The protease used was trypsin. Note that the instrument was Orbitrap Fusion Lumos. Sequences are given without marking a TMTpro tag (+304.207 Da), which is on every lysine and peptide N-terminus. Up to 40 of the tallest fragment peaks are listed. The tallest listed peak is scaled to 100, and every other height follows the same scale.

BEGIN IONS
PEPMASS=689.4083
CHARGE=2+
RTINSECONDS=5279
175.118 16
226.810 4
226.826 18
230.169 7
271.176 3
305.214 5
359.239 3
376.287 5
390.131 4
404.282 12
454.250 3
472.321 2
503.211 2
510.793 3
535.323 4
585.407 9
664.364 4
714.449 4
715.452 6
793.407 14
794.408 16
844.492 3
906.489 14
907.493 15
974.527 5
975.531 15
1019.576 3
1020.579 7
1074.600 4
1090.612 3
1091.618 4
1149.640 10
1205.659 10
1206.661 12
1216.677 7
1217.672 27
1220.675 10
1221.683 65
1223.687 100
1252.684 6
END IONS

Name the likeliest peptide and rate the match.
  VMEEILALR, 0.99

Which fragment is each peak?
175.118 is y(1), 359.239 is y(3), 472.321 is y(4), 585.407 is y(5), 714.449 is y(6), 974.527 is y(8), 404.282 is b(1), 535.323 is b(2), 664.364 is b(3), 793.407 is b(4), 906.489 is b(5), 1019.576 is b(6), 1090.612 is b(7), 271.176 is y(2)-NH3, 376.287 is a(1), 390.131 is internal MEE, 305.214 is cleaved tag, 907.493 is b(5) 13C

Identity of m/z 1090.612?
m/z 1090.612: b(7), the first 7 residues (VMEEILA), charge 1+.

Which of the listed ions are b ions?
b1, b2, b3, b4, b5, b6 and b7.

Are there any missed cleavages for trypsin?
Count: 0.

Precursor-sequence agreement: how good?
Since the calculated m/z is 689.4084, the error works out to -0.1 ppm.